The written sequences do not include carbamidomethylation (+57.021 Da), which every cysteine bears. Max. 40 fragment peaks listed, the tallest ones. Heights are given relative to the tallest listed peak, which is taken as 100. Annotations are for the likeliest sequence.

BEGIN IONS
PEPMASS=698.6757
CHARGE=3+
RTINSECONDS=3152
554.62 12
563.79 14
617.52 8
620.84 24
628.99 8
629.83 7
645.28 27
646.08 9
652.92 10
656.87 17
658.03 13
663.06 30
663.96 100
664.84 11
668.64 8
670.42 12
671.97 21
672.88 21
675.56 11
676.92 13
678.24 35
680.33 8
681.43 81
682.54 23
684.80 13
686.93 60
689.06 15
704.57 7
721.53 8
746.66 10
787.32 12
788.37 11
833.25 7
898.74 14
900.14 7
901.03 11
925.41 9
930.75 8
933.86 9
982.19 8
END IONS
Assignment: unassigned

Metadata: Proteolytic enzyme: trypsin. Peptide fragmentation: CID. The fragment scans are low resolution (about ±0.5 m/z).